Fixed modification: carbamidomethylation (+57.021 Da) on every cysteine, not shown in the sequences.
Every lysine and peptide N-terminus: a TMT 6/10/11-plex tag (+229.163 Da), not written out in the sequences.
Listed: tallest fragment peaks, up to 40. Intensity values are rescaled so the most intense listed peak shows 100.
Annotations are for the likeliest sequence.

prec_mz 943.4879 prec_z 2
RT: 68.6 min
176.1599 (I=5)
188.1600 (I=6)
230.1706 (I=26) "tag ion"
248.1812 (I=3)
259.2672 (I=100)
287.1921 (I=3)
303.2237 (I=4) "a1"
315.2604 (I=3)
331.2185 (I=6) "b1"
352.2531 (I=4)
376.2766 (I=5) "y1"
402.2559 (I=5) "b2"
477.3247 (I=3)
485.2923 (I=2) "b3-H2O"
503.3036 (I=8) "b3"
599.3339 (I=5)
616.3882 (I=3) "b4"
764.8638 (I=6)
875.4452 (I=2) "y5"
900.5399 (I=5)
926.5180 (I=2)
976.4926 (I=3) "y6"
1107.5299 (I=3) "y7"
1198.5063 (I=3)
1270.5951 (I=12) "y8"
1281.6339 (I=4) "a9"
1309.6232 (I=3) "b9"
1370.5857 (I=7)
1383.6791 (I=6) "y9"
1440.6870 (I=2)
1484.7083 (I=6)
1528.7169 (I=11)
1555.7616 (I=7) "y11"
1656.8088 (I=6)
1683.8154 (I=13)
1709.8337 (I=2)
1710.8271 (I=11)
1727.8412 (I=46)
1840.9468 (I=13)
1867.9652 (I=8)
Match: TATIYMTFENSK with a sodium ion in place of a proton (+21.982 Da) (unlocalised), probability 90%
Source protein: Spore coat protein GerQ (gerQ, P39620)
Protein's organism: Bacillus subtilis
Observed mass: 1884.961 Da

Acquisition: Sampled organism(s): Bacillus subtilis PY79. Peptides were produced with trypsin as the protease. Run on Orbitrap Fusion.